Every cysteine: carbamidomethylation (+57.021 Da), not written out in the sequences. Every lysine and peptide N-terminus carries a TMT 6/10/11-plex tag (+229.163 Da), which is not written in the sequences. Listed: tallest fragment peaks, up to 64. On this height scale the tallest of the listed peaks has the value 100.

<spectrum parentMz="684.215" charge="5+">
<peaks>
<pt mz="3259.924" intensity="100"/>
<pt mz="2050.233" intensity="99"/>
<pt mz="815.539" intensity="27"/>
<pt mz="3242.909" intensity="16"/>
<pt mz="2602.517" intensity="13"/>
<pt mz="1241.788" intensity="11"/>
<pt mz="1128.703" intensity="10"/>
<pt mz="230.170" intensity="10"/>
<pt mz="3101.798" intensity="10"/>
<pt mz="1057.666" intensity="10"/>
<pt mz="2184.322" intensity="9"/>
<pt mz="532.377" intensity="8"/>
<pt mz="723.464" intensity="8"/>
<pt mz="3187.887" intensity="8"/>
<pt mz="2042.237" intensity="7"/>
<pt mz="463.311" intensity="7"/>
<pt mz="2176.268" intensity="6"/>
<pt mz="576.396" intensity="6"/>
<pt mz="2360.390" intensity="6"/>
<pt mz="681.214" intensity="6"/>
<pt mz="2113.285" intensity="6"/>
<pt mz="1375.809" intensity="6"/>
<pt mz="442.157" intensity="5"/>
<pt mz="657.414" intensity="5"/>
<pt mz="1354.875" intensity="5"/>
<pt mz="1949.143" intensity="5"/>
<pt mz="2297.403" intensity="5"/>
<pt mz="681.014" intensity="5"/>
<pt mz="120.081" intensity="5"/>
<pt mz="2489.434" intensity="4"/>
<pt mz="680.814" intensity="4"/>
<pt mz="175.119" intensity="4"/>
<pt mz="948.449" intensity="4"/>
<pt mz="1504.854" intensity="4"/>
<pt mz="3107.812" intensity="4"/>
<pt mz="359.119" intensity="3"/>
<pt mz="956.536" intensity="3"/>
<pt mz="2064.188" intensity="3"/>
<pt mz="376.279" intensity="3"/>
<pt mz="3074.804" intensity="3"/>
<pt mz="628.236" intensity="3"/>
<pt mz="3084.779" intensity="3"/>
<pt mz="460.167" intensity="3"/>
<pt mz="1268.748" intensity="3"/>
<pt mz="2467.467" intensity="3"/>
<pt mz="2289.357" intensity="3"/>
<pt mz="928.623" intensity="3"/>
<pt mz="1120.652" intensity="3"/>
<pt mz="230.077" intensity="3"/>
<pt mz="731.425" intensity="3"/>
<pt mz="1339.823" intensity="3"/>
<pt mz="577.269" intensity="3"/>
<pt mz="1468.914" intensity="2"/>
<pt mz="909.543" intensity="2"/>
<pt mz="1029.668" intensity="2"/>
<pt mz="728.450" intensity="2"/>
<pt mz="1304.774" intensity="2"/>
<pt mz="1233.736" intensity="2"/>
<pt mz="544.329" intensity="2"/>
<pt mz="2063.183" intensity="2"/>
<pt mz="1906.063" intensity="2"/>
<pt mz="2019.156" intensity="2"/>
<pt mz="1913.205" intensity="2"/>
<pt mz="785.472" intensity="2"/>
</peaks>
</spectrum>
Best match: LKDLEALLNSKEAALSTALSEKR
Confidence: confident, 99%
Next best: -
Elemental formula: C140[13C]16H270N34[15N]4O45
Calculated monoisotopic mass: 3416.0425 Da
Explained intensity: 39%
Bond coverage: 15 of 22
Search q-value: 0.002
Organism: Homo sapiens
Order not fixed by the main ion series: K2-D3, S10-K11, S16-E21
Peak annotations:
175.119,y1
532.377,y2
1120.652,y8
1233.736,y9
1304.774,y10
1375.809,y11
1504.854,y12
1949.143,y14
2063.183,y15
2176.268,y16
2289.357,y17
2360.390,y18
2489.434,y19
2602.517,y20
3074.804,y22
815.539,b3
928.623,b4
1057.666,b5
1128.703,b6
1241.788,b7
1354.875,b8
1468.914,b9
1913.205,b11
2042.237,b12
2113.285,b13
2184.322,b14
2297.403,b15
731.425,y4-NH3
2467.467,b17-H2O
1029.668,a5
680.814,p-NH3⁵⁺
230.170,intact tag
681.014,p-NH3⁵⁺ 13C
681.214,p-NH3⁵⁺ 13C2
2064.188,y15 13C

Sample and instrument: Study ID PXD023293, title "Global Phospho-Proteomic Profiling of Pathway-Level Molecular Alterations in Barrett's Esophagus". Taxon: Homo sapiens. Experimental condition: material: esophageal biopsy; multiplexed: Barrett's esophagus, paired adjacent normal and non-Barrett's control biopsies. Proteins were proteolysed with trypsin. Source instrument: Q Exactive HF-X. Processing: isotope clusters collapsed and converted to charge 1; other peaks left as measured.